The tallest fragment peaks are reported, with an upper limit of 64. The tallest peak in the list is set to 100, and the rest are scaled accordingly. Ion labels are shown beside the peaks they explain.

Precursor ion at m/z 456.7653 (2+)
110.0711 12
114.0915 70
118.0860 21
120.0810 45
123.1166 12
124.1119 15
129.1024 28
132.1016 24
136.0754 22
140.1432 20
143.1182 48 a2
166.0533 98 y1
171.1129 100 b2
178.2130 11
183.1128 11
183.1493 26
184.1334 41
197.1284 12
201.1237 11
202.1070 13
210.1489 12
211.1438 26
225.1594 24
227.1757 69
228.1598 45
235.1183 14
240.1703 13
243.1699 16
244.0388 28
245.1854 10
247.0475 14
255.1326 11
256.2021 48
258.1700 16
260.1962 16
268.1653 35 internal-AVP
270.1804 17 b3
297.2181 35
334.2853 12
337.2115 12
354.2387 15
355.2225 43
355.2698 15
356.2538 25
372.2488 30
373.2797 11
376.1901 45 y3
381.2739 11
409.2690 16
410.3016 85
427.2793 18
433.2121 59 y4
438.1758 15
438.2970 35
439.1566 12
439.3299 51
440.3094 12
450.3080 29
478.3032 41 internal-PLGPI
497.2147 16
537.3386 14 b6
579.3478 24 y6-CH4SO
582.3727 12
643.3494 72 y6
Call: VAVPLGPIM(+15.99)
Posterior probability: 0.99
Competing matches: none in contention
Elemental formula: C42H73N9O11S
Monoisotopic mass: 911.5150 Da
Precursor error: +1.1 ppm
Share of listed intensity explained: 30%
Bond coverage: 5 of 8
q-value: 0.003
Taxon: Homo sapiens
Neutral mass: 911.516 Da
Residues the ladder does not order: V1-A2, P4-L5, P7-I8

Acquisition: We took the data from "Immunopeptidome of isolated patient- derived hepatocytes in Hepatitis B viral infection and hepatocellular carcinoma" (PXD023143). The biological source of the sample is Homo sapiens. Experimental condition: extract: HLA-I bound peptides (immunoprecipitation). Digestion enzyme: none used. Note that the data were acquired on Orbitrap Fusion Lumos with HCD fragmentation.